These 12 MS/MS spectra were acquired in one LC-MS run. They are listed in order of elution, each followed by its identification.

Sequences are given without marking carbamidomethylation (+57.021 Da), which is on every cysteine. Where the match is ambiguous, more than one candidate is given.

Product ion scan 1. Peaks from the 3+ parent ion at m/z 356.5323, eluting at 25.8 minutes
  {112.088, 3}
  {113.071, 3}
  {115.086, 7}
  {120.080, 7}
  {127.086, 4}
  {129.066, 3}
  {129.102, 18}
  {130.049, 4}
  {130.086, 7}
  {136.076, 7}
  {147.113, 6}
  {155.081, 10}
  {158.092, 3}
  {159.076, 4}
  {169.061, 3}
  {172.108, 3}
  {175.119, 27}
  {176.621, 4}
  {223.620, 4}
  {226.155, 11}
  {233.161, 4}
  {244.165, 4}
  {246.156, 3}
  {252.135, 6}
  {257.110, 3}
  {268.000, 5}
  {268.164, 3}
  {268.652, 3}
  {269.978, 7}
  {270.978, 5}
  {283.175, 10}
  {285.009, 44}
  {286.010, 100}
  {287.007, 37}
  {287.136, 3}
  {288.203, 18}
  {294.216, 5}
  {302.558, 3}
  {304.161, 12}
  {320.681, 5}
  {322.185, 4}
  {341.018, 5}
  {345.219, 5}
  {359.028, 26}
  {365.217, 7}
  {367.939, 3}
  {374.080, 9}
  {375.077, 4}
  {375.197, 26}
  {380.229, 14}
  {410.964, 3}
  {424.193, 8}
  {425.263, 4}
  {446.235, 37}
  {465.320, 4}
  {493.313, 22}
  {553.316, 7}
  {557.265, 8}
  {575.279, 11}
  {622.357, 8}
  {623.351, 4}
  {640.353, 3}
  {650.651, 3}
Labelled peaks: y1 +R 175.119, y2 +E 304.161, y3 +A 375.197, y4 +A 446.235, y4(2+) 223.620, y5 +E 575.279, b2 +KP 226.155, b3 +G 283.175, b4 +P 380.229, b5 +L 493.313, b6 +E 622.357, y1-NH3 158.092, y2-NH3 287.136, y5-H2O 557.265, a5 465.320, internal PGP 252.135, internal GPL 268.164, internal PGPL 365.217, immonium R-NH3 112.088
Possible sequences:
- KPGPLEAAER (firm, 99%)
Monoisotopic mass: 1066.5771 Da
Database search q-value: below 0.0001

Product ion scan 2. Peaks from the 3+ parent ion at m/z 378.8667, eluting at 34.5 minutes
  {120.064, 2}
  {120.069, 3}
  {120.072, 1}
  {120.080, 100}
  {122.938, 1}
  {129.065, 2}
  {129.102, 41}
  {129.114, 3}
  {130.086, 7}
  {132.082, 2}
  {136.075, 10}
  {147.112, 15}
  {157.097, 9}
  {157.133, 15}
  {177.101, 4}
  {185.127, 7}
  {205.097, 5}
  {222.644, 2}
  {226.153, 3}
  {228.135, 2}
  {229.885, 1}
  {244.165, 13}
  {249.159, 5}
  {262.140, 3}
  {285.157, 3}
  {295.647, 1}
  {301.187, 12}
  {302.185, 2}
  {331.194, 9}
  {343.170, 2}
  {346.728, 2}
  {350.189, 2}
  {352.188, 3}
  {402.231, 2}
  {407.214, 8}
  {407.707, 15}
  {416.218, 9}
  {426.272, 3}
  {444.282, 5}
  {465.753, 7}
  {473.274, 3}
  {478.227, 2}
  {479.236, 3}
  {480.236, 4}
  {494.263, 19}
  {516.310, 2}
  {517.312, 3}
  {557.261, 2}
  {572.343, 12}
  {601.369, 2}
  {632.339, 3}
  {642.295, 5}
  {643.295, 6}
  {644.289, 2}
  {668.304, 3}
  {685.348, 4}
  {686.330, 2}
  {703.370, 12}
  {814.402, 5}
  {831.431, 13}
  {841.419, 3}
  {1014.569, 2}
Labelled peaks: y1 +K 147.112, y2 +D 262.140, y4 +RV 517.312, y5 +D 632.339, y6 +A 703.370, y6(2+) 352.188, y7 +Q 831.431, y7(2+) 416.218, y8(2+) +V 465.753, y9(2+) +G 494.263, b2 +FG 205.097, y1-H2O 129.102, y1-NH3 130.086, y7-NH3 814.402, y7-H2O(2+) 407.214, y7-NH3(2+) 407.707, a2 177.101, internal GV 157.097, internal VQ 228.135, internal GVQ 285.157, internal ADR 343.170, immonium F 120.080, immonium R 129.114
Possible sequences:
- FGVQADRVDK (firm, 99%)
Monoisotopic mass: 1133.5829 Da
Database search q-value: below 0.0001
From protein: Src substrate cortactin (Cttn, G3HQ69)

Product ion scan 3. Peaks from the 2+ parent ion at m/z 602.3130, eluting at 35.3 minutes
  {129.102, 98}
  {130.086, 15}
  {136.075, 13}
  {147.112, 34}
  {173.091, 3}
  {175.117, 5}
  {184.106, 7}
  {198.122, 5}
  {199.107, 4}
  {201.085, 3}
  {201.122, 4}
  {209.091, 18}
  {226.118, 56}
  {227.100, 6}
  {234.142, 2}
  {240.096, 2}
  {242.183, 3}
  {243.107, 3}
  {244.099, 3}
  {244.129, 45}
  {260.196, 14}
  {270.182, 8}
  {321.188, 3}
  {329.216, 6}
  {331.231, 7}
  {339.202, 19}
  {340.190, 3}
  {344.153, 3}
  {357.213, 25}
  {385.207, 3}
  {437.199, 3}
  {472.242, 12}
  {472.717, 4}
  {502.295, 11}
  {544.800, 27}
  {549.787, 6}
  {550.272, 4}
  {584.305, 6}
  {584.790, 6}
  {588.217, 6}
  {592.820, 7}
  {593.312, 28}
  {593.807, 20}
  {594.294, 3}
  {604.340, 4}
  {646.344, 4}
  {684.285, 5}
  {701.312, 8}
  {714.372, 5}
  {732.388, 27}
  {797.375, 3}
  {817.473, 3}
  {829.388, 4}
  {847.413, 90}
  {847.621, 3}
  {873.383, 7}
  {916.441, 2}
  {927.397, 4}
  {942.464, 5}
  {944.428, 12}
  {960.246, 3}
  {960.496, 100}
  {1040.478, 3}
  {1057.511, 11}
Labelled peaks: y1 +K 147.112, y2 +L 260.196, y3 +A 331.231, y5 +GN 502.295, y7 +ET 732.388, y8 +D 847.413, y9 +L 960.496, y10(2+) +K 544.800, b2 +DK 244.129, b3 +L 357.213, b4 +D 472.242, b8 873.383, b8(2+) 437.199, b9 +A 944.428, b9(2+) 472.717, b10 +L 1057.511, y1-H2O 129.102, y1-NH3 130.086, y7-H2O 714.372, b2-H2O 226.118, b2-NH3 227.100, b3-H2O 339.202, b3-NH3 340.190, b9-NH3 927.397, b10-NH3 1040.478, a3 329.216, prec-H2O(2+) 593.312, prec-NH3(2+) 593.807, internal GNA 243.107, internal TGNA 344.153
Possible sequences:
- DKLDETGNALK (firm, 99%)
Monoisotopic mass: 1202.6143 Da
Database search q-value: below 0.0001
From protein: DNA topoisomerase 2-alpha (TOP2A, P41515)

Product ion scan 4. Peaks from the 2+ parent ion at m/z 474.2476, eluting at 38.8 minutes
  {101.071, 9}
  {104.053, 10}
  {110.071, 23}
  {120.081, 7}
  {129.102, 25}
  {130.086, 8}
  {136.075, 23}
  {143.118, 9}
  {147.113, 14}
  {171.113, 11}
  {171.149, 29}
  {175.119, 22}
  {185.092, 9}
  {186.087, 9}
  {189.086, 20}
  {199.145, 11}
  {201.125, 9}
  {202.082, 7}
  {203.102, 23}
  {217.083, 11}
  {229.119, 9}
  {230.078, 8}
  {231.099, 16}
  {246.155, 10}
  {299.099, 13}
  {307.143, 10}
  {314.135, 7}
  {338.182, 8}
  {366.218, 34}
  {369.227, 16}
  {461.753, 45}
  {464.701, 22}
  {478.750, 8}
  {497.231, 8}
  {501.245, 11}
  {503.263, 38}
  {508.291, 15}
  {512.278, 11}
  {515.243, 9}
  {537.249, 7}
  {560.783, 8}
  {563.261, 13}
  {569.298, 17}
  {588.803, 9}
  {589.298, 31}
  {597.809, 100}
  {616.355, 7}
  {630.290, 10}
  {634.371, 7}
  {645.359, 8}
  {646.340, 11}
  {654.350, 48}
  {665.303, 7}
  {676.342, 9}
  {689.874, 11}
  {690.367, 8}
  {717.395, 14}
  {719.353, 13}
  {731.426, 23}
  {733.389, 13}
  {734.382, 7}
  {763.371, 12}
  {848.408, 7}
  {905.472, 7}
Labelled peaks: y1 +K 147.113, y2 +C 307.143, y4 +PV 503.263, y5 +I 616.355, y6 +T 717.395, b2 +TE 231.099, y1-H2O 129.102, y1-NH3 130.086, b3-H2O 314.135, a2 203.102
Possible sequences:
- TETIPVCK (good, 90%)
Monoisotopic mass: 946.4794 Da
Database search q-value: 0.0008

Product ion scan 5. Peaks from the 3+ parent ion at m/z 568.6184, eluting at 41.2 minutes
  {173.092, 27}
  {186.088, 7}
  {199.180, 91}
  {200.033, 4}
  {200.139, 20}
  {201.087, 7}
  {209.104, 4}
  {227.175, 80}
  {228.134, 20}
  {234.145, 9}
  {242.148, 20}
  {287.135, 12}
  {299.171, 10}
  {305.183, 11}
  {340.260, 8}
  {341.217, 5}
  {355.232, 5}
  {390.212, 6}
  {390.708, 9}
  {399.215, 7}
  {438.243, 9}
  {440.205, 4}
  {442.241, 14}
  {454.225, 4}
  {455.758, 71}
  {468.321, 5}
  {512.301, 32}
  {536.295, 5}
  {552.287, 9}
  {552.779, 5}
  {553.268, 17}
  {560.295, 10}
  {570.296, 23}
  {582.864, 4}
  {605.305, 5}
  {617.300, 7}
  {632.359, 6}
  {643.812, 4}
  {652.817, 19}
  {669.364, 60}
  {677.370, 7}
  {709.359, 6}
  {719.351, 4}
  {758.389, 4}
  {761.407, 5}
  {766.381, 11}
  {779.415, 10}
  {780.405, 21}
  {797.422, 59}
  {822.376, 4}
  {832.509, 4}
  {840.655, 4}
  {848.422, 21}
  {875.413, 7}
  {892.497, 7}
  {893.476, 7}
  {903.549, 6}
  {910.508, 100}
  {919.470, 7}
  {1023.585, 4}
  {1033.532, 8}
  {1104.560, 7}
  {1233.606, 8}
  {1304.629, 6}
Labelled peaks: y5 632.359, y6 +E 761.407, y7 +S 848.422, y8 +A 919.470, y10 +AN 1104.560, y10(2+) 552.779, y11 +E 1233.606, y11(2+) 617.300, y12 +A 1304.629, y12(2+) 652.817, y13(2+) +L 709.359, y14(2+) +N 766.381, b2 +TA 173.092, b3 +N 287.135, y12-H2O(2+) 643.812, b5-NH3 454.225
Possible sequences:
- TANLAEANASEEDKIK (firm, 99%)
Monoisotopic mass: 1702.8374 Da
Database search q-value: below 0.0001
From protein: E3 ubiquitin-protein ligase RBBP6 (Rbbp6, A0A9J7FVJ3)

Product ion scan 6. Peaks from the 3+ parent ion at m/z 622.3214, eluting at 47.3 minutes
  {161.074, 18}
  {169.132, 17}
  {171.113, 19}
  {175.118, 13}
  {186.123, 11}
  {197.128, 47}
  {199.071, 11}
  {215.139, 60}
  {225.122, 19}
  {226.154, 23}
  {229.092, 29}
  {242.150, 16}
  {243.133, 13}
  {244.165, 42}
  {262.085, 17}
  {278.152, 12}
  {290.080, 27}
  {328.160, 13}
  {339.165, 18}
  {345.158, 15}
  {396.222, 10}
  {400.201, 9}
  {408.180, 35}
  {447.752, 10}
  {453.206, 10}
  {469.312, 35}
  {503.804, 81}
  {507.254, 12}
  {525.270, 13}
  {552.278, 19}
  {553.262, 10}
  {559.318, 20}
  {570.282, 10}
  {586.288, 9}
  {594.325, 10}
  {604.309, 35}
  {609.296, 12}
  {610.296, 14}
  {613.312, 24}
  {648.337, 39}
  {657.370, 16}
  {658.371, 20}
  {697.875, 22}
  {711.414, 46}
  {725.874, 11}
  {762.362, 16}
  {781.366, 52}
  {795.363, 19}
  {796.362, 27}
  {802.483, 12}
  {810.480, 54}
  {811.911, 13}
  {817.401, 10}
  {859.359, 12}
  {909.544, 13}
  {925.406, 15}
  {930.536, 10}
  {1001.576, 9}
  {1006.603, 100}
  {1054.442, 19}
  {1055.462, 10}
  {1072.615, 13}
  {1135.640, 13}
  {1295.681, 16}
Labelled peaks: y2 +PK 244.165, y4 +PK 469.312, y6 +NQ 711.414, y7 +V 810.480, y8 +V 909.544, y9 +P 1006.603, y9(2+) 503.804, y10 +E 1135.640, y11 +C 1295.681, y11(2+) 648.337, y12(2+) +V 697.875, y14(2+) +NN 811.911, b2 +EL 243.133, b5 +NNV 570.282, b7 +CE 859.359, y2-H2O 226.154, y10-H2O(2+) 559.318, b2-H2O 225.122, b3-H2O 339.165, b4-H2O 453.206, b5-H2O 552.278, b5-NH3 553.262, a2 215.139, internal PV-CO 169.132, internal PV 197.128, internal NN 229.092, internal CE-CO 262.085, internal CE 290.080, internal NNV 328.160
Possible sequences:
- ELNNVCEPVVNQPKPK (firm, 99%)
Monoisotopic mass: 1863.9513 Da
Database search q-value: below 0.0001

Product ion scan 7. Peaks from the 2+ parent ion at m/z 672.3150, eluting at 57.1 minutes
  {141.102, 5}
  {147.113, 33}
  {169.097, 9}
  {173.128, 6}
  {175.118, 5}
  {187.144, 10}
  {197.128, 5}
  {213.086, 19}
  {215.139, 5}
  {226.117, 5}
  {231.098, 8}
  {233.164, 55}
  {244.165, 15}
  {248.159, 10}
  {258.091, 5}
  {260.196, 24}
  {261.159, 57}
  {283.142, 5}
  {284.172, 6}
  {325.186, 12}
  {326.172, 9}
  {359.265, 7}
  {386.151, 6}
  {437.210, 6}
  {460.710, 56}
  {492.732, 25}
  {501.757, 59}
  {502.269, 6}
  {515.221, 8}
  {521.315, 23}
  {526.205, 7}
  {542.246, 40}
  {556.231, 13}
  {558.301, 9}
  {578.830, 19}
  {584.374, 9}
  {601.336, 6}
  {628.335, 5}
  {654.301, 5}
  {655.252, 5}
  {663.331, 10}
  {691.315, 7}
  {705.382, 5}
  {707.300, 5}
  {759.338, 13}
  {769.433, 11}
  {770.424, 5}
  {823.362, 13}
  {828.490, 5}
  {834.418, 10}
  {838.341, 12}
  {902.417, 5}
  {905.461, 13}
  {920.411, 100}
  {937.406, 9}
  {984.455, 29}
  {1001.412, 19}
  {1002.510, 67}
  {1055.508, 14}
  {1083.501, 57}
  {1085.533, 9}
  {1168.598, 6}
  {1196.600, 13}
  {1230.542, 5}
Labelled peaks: y1 +K 147.113, y2 +T 248.159, y6 663.331, y7 +C 823.362, y8 +P 920.411, y8(2+) 460.710, y9(2+) +Y 542.246, y10 +F 1230.542, b2 +LF 261.159, a2 233.164, internal PCQ 386.151
Possible sequences:
- LFYPCQASETK (firm, 99%)
Monoisotopic mass: 1342.6227 Da
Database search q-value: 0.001
Probable second peptide in the scan: ADDGRPFPQVIK, charge 2, m/z 671.86; its peaks: y2 260.196, y3 359.265, b5 515.221, y5 584.374, b7 759.338, b9 984.455, b11 1196.600

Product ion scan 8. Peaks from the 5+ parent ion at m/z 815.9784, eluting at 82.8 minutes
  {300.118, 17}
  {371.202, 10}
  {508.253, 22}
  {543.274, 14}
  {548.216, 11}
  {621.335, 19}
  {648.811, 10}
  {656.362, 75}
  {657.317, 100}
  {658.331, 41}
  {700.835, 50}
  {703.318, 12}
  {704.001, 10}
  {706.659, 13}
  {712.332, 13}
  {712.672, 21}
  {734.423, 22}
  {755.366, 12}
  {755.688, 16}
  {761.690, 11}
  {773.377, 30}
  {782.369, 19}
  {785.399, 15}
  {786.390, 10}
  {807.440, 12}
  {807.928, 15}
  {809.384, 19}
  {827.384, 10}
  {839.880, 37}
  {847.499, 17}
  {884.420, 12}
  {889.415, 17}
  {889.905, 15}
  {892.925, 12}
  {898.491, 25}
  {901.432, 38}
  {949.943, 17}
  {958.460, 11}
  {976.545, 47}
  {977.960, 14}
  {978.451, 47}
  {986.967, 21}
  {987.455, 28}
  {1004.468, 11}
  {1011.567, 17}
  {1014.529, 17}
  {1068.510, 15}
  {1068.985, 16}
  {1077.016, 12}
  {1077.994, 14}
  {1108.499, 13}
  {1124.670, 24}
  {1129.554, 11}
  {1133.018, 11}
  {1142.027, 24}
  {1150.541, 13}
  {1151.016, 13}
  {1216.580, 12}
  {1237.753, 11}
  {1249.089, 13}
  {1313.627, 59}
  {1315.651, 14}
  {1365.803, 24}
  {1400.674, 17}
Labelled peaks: y3 +SHK 371.202, y7 773.377, y8 +Q 901.432, y9 +I 1014.529, y10 +D 1129.554, y11 +S 1216.580, y12 +P 1313.627, y12(2+) 657.317, y13 +S 1400.674, y13(2+) 700.835, y14(2+) +Y 782.369, y15(2+) +D 839.880, y16(2+) +V 889.415, y18(2+) +TE 1004.468, b5 548.216, y7-H2O 755.366, y8-NH3 884.420, y12-NH3(2+) 648.811, b8-H2O 827.384, internal SPD 300.118
Possible sequences:
- (pyro)-QSPDHPTVGASM(ox)LHITENGPTEVDYSPSDIQDSSLSHK (good, 90%)
Monoisotopic mass: 4074.8389 Da
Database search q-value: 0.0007

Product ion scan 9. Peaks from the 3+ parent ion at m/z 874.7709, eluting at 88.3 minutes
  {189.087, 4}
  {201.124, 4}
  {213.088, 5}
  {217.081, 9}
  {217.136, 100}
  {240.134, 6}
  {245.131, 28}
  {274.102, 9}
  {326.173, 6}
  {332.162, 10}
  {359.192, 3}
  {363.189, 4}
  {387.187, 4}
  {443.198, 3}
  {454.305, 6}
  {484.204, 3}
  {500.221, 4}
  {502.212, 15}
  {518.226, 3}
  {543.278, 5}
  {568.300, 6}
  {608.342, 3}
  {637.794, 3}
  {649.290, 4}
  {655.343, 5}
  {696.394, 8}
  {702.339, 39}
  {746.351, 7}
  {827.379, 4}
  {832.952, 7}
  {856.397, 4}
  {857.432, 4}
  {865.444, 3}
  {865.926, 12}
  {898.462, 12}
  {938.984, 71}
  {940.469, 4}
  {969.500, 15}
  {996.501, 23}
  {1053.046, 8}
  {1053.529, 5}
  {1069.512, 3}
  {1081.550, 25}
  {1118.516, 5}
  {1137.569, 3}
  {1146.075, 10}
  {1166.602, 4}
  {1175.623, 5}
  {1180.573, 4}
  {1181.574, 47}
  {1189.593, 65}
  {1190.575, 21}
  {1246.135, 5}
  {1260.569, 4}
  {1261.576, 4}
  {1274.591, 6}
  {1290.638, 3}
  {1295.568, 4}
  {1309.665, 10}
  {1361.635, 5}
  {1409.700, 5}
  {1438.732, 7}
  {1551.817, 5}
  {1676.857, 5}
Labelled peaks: y3 +SEK 363.189, y7 702.339, y9 +PV 898.462, y10 +A 969.500, y12 +PD 1181.574, y13 +K 1309.665, y13(2+) 655.343, y14 +E 1438.732, y15 +L 1551.817, y16(2+) +L 832.952, y18(2+) +PD 938.984, y19(2+) +D 996.501, y20(2+) +L 1053.046, y21(2+) +G 1081.550, y22(2+) +E 1146.075, y23(2+) +S 1189.593, y24(2+) +I 1246.135, b2 +MI 245.131, b3 +S 332.162, b5 +EG 518.226, b7 +LD 746.351, y22-NH3(2+) 1137.569, y23-H2O(2+) 1180.573, b4-H2O 443.198, b5-H2O 500.221, a2 217.136, internal SE-CO 189.087, internal IS 201.124, internal DP 213.088, internal SE 217.081, internal SEG 274.102, internal LDP 326.173, internal ISEG 387.187, internal PDLLE 568.300, internal PDLLEK 696.394
Possible sequences:
- MISEGLDPDLLEKPDAPVPNGASEK (firm, 99%)
Monoisotopic mass: 2621.2894 Da
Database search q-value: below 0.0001

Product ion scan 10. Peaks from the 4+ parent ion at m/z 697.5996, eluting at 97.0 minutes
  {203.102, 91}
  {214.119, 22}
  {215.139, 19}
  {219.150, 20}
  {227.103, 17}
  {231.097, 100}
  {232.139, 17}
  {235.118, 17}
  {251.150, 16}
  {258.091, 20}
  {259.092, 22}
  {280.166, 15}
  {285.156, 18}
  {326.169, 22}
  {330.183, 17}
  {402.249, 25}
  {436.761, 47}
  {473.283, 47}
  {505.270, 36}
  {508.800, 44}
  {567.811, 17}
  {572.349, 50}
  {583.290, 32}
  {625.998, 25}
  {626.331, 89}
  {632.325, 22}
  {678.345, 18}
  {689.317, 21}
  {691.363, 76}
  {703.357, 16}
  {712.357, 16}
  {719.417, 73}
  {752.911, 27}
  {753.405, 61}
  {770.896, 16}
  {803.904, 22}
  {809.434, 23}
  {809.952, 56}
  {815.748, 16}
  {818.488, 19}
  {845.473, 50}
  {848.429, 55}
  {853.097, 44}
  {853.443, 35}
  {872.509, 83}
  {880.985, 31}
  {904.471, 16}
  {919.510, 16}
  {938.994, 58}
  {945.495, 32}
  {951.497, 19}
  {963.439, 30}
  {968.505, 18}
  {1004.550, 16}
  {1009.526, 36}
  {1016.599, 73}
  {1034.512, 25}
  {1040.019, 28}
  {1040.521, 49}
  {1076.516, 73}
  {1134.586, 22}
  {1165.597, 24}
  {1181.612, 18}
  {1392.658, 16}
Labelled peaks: y7 872.509, y7(2+) 436.761, y9 +MM 1134.586, y10(2+) +E 632.325, y11 +E 1392.658, y13(2+) +TI 803.904, y17(2+) 1040.019, y21(3+) 853.097, b2 +TE 231.097, b9 1034.512, b3-H2O 326.169, a2 203.102, y17(2+) iso1 1040.521
Possible sequences:
- TEIVEHPEVFTIEEMMPHIQHLK (good, 90%)
Monoisotopic mass: 2786.3772 Da
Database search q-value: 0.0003

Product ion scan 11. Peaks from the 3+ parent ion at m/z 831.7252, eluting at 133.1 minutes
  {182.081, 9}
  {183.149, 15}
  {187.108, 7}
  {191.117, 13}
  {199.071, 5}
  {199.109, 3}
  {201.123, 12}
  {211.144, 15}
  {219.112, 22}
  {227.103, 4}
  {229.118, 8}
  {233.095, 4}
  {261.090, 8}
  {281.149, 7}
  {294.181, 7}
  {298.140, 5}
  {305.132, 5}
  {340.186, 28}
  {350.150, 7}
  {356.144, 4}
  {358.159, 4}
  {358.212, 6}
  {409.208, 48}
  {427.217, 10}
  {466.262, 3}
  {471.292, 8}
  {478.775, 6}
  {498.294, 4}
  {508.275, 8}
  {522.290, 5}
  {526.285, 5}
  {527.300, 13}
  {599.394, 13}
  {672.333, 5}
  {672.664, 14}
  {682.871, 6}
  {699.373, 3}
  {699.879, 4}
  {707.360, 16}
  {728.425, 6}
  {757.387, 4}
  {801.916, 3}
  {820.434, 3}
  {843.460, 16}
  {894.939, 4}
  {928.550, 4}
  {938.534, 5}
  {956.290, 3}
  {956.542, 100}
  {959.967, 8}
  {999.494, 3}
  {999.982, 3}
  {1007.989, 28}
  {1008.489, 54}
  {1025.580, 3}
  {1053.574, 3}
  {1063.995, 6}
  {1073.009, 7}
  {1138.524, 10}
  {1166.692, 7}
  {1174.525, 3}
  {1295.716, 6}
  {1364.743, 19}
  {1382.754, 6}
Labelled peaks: y2 +FK 294.181, y4 +TA 466.262, y12(2+) 699.373, y15(2+) +EFD 894.939, y17(2+) +PE 1007.989, b2 +FA 219.112, b3 +M 350.150, y18-NH3(2+) 1063.995, a2 191.117, y12(2+) iso1 699.879, y17(2+) iso1 1008.489
Possible sequences:
- FAMEPEEFDADTLREFVTAFK (good, 90%)
Monoisotopic mass: 2492.1570 Da
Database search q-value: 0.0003

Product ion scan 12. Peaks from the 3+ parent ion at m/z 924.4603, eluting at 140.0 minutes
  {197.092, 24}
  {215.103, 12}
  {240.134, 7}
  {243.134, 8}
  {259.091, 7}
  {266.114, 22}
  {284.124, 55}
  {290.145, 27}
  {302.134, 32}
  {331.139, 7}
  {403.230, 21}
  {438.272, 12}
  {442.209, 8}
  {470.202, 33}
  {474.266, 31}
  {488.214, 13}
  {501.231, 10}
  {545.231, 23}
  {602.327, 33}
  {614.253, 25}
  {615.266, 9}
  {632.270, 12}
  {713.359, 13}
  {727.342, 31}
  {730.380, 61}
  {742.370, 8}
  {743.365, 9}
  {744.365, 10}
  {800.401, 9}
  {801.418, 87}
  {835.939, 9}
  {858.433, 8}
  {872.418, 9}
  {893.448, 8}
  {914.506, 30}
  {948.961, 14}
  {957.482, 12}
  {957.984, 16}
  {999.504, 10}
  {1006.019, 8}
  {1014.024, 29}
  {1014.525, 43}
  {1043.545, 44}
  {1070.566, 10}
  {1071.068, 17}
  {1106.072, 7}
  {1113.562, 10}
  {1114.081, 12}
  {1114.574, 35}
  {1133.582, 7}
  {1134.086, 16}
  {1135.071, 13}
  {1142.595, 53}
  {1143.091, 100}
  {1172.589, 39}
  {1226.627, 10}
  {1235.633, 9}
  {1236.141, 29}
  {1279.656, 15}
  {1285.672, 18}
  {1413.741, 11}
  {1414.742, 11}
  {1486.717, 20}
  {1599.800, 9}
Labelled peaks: y2 +DR 290.145, y3 +I 403.230, y4 +A 474.266, y5 +Q 602.327, y6 +Q 730.380, y7 +A 801.418, y8 +L 914.506, y9 +E 1043.545, y10 +E 1172.589, y11 +L 1285.672, y12 +Q 1413.741, y14(2+) +EK 835.939, y15(2+) +D 893.448, y16(2+) +Q 957.482, y17(2+) +L 1014.024, y18(2+) +I 1070.566, y19(2+) +S 1114.081, y20(2+) +G 1142.595, y21(2+) +W 1235.633, b2 +(ac)-AT 215.103, b3 +S 302.134, b4 +W 488.214, b5 +G 545.231, b6 +S 632.270, b8 +IL 858.433, b13 1486.717, b14 +L 1599.800, b14(2+) 800.401, y6-NH3 713.359, y16-NH3(2+) 948.961, y20-H2O(2+) 1133.582, y20-NH3(2+) 1134.086, y21-H2O(2+) 1226.627, b2-H2O 197.092, b3-H2O 284.124, b4-H2O 470.202, b6-H2O 614.253, b7-H2O 727.342, internal LE 243.134, internal EE 259.091, internal SWG 331.139, internal QDEK 501.231, y16(2+) iso1 957.984, y17(2+) iso1 1014.525, y18(2+) iso1 1071.068, y20(2+) iso1 1143.091, y12 iso1 1414.742
Possible sequences:
- (ac)-ATSWGSILQDEKQLEELAQQAIDR (firm, 99%)
Monoisotopic mass: 2770.3774 Da
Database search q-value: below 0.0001
From protein: Glutathione synthetase (Gss, G3HAP7)

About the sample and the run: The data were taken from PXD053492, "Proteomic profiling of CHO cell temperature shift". Sample organism: Cricetulus griseus. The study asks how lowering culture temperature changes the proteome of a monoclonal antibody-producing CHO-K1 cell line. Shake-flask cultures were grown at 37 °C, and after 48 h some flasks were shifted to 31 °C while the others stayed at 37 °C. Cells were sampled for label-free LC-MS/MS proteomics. Recorded for this sample: strain: CHO-K1 (monoclonal antibody producing); material: cells; medium: SFM-II; treatment: 37 °C (no shift). Cleavage enzyme: trypsin. Note that the data were acquired on Orbitrap Eclipse with HCD fragmentation.